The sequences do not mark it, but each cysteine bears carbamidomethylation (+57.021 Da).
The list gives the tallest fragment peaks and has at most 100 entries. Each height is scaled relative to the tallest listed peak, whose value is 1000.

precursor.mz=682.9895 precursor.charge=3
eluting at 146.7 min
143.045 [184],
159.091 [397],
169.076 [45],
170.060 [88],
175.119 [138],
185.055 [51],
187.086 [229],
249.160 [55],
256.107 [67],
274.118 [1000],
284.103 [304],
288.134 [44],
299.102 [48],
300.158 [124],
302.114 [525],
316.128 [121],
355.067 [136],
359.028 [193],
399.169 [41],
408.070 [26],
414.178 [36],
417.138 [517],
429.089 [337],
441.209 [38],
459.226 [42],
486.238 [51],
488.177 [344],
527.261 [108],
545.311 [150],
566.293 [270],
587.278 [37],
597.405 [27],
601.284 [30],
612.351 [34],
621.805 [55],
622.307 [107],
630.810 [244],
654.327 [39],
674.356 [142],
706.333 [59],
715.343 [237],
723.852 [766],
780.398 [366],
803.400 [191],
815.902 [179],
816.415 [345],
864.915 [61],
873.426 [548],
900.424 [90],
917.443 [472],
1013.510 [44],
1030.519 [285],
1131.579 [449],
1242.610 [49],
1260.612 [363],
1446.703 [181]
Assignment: DWDAIWETLNEENKQR (0.99)
Mods: none
Monoisotopic mass: 2045.9443 Da
Precursor mass error: +1.2 ppm
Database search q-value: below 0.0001
From protein: Importin N-terminal domain-containing protein (imb-3, Q9N5V3)
Residues whose order the peaks leave open: D1-W2, N13-Q15
Matched peaks:
175.119  y1
545.311  y4
674.356  y5
803.400  y6
917.443  y7
459.226  y7^2
1030.519  y8
1131.579  y9
566.293  y9^2
1260.612  y10
630.810  y10^2
1446.703  y11
723.852  y11^2
780.398  y12^2
815.902  y13^2
873.426  y14^2
302.114  b2
417.138  b3
488.177  b4
900.424  y7-NH3
1013.510  y8-NH3
1242.610  y10-H2O
621.805  y10-H2O^2
622.307  y10-NH3^2
715.343  y11-NH3^2
864.915  y14-NH3^2
284.103  b2-H2O
274.118  a2
288.134  internal WE-CO
316.128  internal WE
159.091  Imm-W

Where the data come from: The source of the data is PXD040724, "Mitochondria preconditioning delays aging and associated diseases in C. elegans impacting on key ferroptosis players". The sample was obtained from Caenorhabditis elegans. Protease for the digest: trypsin. Spectra were acquired on Q Exactive.